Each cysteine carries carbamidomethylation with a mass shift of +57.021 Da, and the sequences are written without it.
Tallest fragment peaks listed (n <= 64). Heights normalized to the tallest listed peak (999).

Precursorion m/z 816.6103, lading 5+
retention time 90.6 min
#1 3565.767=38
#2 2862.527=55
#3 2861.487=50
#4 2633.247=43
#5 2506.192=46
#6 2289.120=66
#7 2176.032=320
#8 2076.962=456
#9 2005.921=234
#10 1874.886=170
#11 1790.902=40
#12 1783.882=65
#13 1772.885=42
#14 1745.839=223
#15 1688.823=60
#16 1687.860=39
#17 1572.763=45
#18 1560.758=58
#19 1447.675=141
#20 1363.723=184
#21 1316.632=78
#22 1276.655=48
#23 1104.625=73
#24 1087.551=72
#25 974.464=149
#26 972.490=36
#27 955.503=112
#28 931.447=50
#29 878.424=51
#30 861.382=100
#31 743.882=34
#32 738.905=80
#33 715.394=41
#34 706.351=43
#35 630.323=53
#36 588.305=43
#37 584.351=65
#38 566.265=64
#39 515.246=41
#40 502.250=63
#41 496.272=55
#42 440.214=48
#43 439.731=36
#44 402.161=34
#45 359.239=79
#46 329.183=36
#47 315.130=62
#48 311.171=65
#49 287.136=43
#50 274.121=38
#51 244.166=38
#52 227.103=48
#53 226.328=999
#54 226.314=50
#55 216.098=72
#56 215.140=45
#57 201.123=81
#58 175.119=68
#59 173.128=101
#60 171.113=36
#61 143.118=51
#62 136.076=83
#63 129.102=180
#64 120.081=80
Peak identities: {"2076.962": "y18", "2176.032": "y19", "2005.921": "y17", "1745.839": "y15", "1874.886": "y16", "1447.675": "y12", "173.128": "a2", "201.123": "b2", "359.239": "y3", "1316.632": "y11", "216.098": "SQ internal", "175.119": "y1", "2289.120": "y20", "311.171": "b3-H2O", "566.265": "y9++", "315.130": "QAD internal", "1688.823": "y14", "1560.758": "y13", "878.424": "y24+++", "143.118": "IG-CO internal", "227.103": "PE internal", "215.140": "TI internal", "287.136": "SQA internal", "2633.247": "y24", "706.351": "PETQHL internal", "1772.885": "b17-H2O", "515.246": "b5", "1790.902": "b17", "329.183": "b3", "171.113": "IG internal", "402.161": "SQAD internal", "743.882": "b14-NH3++"}
Proposed peptide: LSQADPETQHLIIGADTIVAMEGQIMGKPCDREDALR - very likely
Modified residues: only the fixed ones; Formula: C171H284N50O59S3; Calculated mass: 4077.9922 Da; Error: +5.6 ppm; Share of listed intensity explained: 49%; Neutral mass: 4078.015 Da
Likely interfering peptide: ICKPLHELIMQLLEETPEEK (3+, m/z 817.43): b2 274.121, y4 502.250, y7 861.382, y8 974.464, y9 1087.551, b9 1104.625, b11 1363.723

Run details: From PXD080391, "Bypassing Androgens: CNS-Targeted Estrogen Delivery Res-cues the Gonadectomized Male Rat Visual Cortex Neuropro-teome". Organism of origin: Rattus norvegicus. Sample conditions: strain: Brown Norway; material: visual cortex; treatment: orchiectomy. Digest: trypsin. Mass spectrometer: Orbitrap Exploris 480.